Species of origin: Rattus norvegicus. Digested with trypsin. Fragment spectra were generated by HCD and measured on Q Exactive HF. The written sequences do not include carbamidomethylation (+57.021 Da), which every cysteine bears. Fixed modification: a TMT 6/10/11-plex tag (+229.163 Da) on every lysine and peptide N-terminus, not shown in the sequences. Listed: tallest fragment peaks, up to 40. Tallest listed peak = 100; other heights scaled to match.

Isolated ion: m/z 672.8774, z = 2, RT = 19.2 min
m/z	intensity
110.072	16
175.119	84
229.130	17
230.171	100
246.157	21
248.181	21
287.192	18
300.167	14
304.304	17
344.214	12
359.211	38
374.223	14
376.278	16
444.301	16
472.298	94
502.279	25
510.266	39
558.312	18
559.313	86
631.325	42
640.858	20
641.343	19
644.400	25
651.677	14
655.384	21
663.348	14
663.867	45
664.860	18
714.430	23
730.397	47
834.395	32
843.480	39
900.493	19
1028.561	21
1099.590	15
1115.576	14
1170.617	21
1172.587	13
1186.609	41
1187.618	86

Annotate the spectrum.
175.119 [y1], 246.157 [y2], 714.430 [y7], 287.192 [b1], 374.223 [b2], 502.279 [b3], 631.325 [b4], 730.397 [b5], 843.480 [b6], 900.493 [b7], 1028.561 [b8], 1099.590 [b9], 1170.617 [b10], 229.130 [y2-NH3], 300.167 [y3-NH3], 663.867 [precursor-H2O++], 230.171 [tag ion]

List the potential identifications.
GSQEVLGQAAR (prob. 99%)